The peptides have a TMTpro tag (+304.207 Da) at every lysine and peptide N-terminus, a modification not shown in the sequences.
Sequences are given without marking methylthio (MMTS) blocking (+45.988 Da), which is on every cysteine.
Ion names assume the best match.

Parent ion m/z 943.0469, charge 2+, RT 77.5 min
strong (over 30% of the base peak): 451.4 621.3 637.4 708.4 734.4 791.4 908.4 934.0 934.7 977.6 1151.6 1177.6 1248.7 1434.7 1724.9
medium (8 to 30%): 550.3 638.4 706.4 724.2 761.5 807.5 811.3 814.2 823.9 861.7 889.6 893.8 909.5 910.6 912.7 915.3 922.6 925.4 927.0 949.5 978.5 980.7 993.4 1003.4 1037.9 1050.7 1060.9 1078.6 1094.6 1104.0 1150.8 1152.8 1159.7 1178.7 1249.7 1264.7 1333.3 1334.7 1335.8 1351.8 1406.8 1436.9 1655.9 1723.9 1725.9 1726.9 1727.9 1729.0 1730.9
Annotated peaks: 451.4 (y1), 637.4 (y2), 708.4 (y3), 807.5 (y4), 908.4 (y5), 1094.6 (y6), 1151.6 (y7), 1264.7 (y8), 1335.8 (y9), 1436.9 (y10), 550.3 (b3), 621.3 (b4), 734.4 (b5), 791.4 (b6), 977.6 (b7), 1078.6 (b8), 1177.6 (b9), 1248.7 (b10), 1434.7 (b11), 1159.7 (b9-H2O), 706.4 (a5), 934.0 (parent-H2O 2+), 638.4 (y2 13C), 978.5 (b7 13C), 1152.8 (y7 13C), 1178.7 (b9 13C), 1249.7 (b10 13C)
Candidates, best first:
* SGTALGWTVAWK, 99%
Mass error: +2.0 ppm | Bond coverage: 10 of 11 | From protein: Streptavidin (P22629) | Taxon: Streptomyces avidinii | Neutral mass: 1884.079 Da | Cleavage: one end was not made by the enzyme

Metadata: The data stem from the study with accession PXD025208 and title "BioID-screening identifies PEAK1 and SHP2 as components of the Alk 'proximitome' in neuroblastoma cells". Derived from Homo sapiens. Recorded for this sample: strain: neuroblastoma cell line expressing inducible ALK-BirA*; material: cells; extract: streptavidin pull-down of biotinylated proteins. enzyme=trypsin. How were the spectra acquired? On Orbitrap Fusion Lumos, using CID. MS2 resolution: low (0.5 m/z tolerance).